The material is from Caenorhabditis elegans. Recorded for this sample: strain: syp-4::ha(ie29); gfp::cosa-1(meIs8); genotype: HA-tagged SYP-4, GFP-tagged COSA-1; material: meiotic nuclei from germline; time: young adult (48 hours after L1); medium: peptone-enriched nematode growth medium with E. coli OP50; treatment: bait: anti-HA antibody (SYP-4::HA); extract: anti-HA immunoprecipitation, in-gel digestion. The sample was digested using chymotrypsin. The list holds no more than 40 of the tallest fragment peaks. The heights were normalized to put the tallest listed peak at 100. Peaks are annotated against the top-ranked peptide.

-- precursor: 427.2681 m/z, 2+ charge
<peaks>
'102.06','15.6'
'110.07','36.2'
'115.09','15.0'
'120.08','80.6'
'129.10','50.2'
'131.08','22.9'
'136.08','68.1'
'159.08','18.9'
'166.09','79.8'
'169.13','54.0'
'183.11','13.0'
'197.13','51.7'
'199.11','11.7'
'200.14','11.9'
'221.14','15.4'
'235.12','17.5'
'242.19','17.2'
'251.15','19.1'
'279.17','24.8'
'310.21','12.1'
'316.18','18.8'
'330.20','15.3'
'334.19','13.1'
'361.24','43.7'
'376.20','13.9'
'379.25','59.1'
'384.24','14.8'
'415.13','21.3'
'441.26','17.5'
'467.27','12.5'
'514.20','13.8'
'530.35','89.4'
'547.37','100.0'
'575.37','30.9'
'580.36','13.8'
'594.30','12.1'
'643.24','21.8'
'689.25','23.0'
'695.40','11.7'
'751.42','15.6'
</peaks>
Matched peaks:
166.09 → y1
279.17 → y2
242.19 → b2
379.25 → b3
575.37 → b5
361.24 → b3-H2O
547.37 → a5
310.21 → PVL internal
334.19 → HPV internal
110.07 → immonium H
120.08 → immonium F
Likeliest peptide: KLHPVLF (prob. 0.95)
Explained intensity: 42% | Bond coverage: 4 of 6 | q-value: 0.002 | From protein: Dolichyl-diphosphooligosaccharide--protein glycosyltransferase 48 kDa subunit (ostb-1, P45971) | Location: 169-175 | Observed mass: 852.522 Da | Order not fixed by the main ion series: K1-L2, P4-V5